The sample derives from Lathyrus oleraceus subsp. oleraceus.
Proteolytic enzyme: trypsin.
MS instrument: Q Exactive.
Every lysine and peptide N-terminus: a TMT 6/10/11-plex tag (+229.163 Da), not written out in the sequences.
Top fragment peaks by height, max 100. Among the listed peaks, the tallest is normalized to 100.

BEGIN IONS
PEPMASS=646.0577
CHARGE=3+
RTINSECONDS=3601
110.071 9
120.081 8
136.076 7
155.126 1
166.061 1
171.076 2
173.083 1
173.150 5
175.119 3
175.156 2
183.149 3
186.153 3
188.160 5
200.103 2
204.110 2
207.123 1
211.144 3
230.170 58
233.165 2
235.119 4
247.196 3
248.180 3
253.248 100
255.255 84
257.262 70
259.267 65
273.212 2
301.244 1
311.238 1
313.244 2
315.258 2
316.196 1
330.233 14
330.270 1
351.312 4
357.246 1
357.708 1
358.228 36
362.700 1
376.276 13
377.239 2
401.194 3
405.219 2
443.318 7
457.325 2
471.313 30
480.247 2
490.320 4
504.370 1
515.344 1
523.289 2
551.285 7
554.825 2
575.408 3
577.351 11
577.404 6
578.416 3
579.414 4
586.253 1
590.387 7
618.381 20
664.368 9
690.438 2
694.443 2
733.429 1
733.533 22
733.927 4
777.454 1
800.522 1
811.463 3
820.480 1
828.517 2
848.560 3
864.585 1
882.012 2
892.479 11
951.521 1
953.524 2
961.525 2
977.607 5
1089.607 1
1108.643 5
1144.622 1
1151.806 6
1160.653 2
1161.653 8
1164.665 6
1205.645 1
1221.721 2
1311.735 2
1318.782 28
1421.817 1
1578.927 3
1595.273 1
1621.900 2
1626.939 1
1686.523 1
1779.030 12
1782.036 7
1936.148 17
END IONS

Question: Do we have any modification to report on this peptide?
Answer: No, nothing to report.

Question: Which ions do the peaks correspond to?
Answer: 376.276 (y1 +K), 733.533 (y2 +K), 848.560 (y3 +D), 977.607 (y4 +E), 1108.643 (y5 +M), 554.825 (y5++), 1221.721 (y6 +L), 1318.782 (y7 +P), 733.429 (y8++ +F), 1578.927 (y9 +L), 358.228 (b1 +Q), 471.313 (b2 +L), 618.381 (b3 +F), 828.517 (b5 +PL), 330.233 (a1), 443.318 (a2), 590.387 (a3), 800.522 (a5), 1936.148 (precursor), 586.253 (int. PLMED), 120.081 (immonium F), 230.170 (intact tag)

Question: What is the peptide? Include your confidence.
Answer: QLFPLMEDKK, probability 99%